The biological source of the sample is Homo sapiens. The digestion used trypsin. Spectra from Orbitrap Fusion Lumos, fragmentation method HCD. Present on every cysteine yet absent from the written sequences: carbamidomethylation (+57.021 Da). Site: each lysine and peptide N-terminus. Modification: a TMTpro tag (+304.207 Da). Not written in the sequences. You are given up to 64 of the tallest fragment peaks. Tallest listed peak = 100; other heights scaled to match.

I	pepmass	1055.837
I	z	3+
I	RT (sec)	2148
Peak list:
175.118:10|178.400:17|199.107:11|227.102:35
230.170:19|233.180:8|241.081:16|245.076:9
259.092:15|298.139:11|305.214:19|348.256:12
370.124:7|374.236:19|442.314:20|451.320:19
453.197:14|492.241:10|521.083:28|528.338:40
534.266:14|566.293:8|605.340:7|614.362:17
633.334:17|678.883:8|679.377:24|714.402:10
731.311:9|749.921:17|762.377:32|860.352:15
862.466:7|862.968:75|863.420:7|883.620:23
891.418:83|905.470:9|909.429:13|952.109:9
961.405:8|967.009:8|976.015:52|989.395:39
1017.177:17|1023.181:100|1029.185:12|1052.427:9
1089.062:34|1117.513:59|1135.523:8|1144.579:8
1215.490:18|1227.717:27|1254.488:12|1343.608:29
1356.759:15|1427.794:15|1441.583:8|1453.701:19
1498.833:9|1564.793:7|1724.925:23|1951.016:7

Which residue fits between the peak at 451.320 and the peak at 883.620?
Peak-to-peak difference 432.300; matches lysine (K) with a TMTpro tag, residue mass 432.302.

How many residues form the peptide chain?
A total of 20 residues.

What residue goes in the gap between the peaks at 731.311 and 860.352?
The match is glutamate (E): gap 129.041, residue mass 129.043.

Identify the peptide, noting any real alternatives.
S(ph)CVEEPEPEPEAAEGDGDKK (confident, 99%)

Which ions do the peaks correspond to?
EP-CO internal at 199.107, EP internal at 227.102, EE-H2O internal at 241.081, EE internal at 259.092, PEA internal at 298.139, whole tag at 305.214, y2 2+ at 442.314, y1 at 451.320, EPEP internal at 453.197, y4 2+ at 528.338, b2-H3PO4 at 534.266, y6 2+ at 614.362, b3-H3PO4 at 633.334, y7 2+ at 678.883, y8 2+ at 714.402, b3 at 731.311, y9 2+ at 749.921, b4-H3PO4 at 762.377, b4 at 860.352, y11 2+ at 862.968, y2 at 883.620, b5-H3PO4 at 891.418, a5 at 961.405, y13-H2O 2+ at 967.009, y13 2+ at 976.015, b5 at 989.395, prec-H3PO4 3+ at 1023.181, y15 2+ at 1089.062, b7-H3PO4 at 1117.513, y16-H2O 2+ at 1144.579, b7 at 1215.490, y6 at 1227.717, b9-H3PO4 at 1343.608, y7 at 1356.759, y8 at 1427.794, b9 at 1441.583, y9 at 1498.833, y11 at 1724.925, y13 at 1951.016

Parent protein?
Hepatoma-derived growth factor (HDGF, P51858), residues 107 to 126.